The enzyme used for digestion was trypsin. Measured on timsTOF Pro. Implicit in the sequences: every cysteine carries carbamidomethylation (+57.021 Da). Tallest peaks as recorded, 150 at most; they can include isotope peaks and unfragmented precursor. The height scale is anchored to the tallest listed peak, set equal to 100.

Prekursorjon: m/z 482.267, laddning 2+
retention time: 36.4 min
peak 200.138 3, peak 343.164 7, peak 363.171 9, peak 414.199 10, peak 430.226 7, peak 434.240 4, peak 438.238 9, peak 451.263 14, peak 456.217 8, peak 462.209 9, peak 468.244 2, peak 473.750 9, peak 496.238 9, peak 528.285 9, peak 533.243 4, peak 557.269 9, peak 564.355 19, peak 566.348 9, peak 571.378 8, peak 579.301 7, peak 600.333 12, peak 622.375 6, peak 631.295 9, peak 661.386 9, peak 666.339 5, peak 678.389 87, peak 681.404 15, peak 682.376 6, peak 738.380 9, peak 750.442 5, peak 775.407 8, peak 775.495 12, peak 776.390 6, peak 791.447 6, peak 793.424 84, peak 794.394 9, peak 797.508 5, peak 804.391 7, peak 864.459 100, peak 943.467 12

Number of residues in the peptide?
8 residues.

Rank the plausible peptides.
#1 VADNLYIR [0.99]

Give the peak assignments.
864.459 (y7), 678.389 (y5), 793.424 (y6), 564.355 (y4), 451.263 (y3), 414.199 (internal ADNL), 473.750 (p-NH3(2+)), 496.238 (b5-NH3), 775.407 (y6-H2O), 343.164 (internal DNL), 776.390 (y6-NH3), 434.240 (y3-NH3)

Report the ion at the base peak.
That peak, m/z 864.459, is y7: the last 7 residues (ADNLYIR), charge 1+.

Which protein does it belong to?
beta-N-acetylhexosaminidase (BKM63_00045, A0A1J7CVK0), residues 757 to 764 (not unique: other genes encoding it, 1).

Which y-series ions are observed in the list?
y3, y4, y5, y6 and y7.

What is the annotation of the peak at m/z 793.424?
That peak, m/z 793.424, is y6: the last 6 residues (DNLYIR), charge 1+.